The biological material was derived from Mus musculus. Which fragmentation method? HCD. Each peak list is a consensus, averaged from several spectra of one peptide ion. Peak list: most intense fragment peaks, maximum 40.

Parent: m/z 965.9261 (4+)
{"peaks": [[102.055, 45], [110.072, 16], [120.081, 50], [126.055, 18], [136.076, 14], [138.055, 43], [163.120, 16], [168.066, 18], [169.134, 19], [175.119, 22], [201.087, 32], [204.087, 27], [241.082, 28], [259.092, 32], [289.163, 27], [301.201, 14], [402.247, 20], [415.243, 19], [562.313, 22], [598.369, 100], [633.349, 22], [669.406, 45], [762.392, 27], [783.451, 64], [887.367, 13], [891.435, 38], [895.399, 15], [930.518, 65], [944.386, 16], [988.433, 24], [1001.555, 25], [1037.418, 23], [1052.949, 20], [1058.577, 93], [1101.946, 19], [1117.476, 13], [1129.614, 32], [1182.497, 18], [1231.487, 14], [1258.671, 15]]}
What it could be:
1. (itraq4)-GVNFAEEPMRS(ph)DSENGEEEEAAEAGAFNAPVINR (0.55)
2. (itraq4)-GVNFAEEPMRSDS(ph)ENGEEEEAAEAGAFNAPVINR (0.40)
Localization is not certain.
Protein's organism: Mus musculus
Annotation (top candidate):
102.055 E immonium
120.081 F immonium
175.119 y1+
201.087 AE internal
241.082 EE-H2O internal
259.092 EE internal
289.163 y2+
301.201 b2+
402.247 y3+
415.243 b3+
562.313 b4+
598.369 y5+
633.349 b5+
669.406 y6+
762.392 b6+
783.451 y7+
887.367 b14++
891.435 b7+
895.399 b15-H3PO4++
930.518 y8+
944.386 b15++
988.433 b17-H3PO4++
1001.555 y9+
1037.418 b17++
1052.949 b18-H3PO4++
1058.577 y10+
1101.946 b18++
1117.476 b19-H3PO4++
1129.614 y11+